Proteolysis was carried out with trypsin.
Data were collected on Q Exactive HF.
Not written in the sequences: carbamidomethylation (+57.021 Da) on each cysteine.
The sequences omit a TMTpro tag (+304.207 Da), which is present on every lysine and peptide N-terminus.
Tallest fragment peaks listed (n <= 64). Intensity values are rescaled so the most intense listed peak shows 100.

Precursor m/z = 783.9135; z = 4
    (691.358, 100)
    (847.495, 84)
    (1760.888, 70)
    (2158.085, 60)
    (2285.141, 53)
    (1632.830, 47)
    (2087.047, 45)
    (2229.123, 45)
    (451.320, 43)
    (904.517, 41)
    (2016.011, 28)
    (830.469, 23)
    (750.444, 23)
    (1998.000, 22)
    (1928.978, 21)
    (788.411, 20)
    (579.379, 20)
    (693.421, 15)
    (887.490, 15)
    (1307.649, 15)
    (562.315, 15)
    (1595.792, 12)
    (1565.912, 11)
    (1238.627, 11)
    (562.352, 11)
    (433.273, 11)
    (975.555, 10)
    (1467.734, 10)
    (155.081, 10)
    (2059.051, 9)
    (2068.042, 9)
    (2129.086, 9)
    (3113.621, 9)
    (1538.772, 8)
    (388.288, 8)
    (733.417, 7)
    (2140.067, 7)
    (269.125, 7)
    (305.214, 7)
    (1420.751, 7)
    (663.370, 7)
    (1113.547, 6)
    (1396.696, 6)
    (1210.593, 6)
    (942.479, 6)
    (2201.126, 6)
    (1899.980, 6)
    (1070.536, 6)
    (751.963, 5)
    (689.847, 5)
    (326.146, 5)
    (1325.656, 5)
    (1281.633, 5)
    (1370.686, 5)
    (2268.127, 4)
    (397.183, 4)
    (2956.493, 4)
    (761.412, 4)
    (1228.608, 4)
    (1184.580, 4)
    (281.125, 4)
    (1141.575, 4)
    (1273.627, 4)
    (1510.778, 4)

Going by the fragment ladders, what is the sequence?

For precursor m/z 783.9135 and charge 4+: neutral mass 3131.625 Da.

y series from the C-terminal end, starting value H2O + H+ (19.018):
y1 451.320: +432.302 = K(+304.21)
y2 579.379: +128.059 = Q
y3 693.421: +114.042 = N
y4 750.444: +57.023 = G
y5 847.495: +97.051 = P
y6 904.517: +57.022 = G
y7 975.555: +71.038 = A
MH+ minus the last y ion: 2157.08 = a stretch of undetermined residues

b ladder, starting at 1.007 for a proton, read from the N-terminus:
b1 433.273: +432.266 = Q with the terminal +304.21
b2 562.315: +129.042 = E
b3 691.358: +129.043 = E
b4 788.411: +97.053 = P
b ion 1420.751: +632.340 = a stretch of undetermined residues
b ion 1632.830: +212.079 = a gap, perhaps D + P
b ion 1760.888: +128.058 = Q
b ion 1928.978: +168.090 = a gap, perhaps A + P
b ion 2016.011: +87.033 = S
b ion 2087.047: +71.036 = A
b ion 2158.085: +71.038 = A
b ion 2229.123: +71.038 = A

Partial sequence: QEEP{632.340}{212.079}Q{168.090}SAAAGPGNQK.

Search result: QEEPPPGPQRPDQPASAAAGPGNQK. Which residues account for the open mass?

Gap 632.340 -> PPGPQR (632.339)
Gap 212.079 -> PD (212.080)
Gap 168.090 -> PA (168.090)
The whole peptide comes to 3131.625 Da, against 3131.625 measured.

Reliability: 99%
Peak annotations: [(155.08, "PG internal"), (269.13, "PGN internal"), (305.21, "intact tag"), (326.15, "GPGN internal"), (397.18, "PGNQ internal"), (433.27, "b1"), (451.32, "y1"), (562.32, "b2"), (562.35, "y2-NH3"), (579.38, "y2"), (663.37, "a3"), (691.36, "b3"), (693.42, "y3"), (733.42, "y4-NH3"), (750.44, "y4"), (788.41, "b4"), (830.47, "y5-NH3"), (847.50, "y5"), (887.49, "y6-NH3"), (904.52, "y6"), (975.56, "y7"), (1070.54, "b18-H2O^2"), (1420.75, "b10"), (1632.83, "b12"), (1760.89, "b13"), (1928.98, "b15"), (1998.00, "b16-H2O"), (2016.01, "b16"), (2059.05, "a17"), (2087.05, "b17"), (2140.07, "b18-H2O"), (2158.09, "b18"), (2201.13, "a19"), (2229.12, "b19"), (2268.13, "b20-H2O")]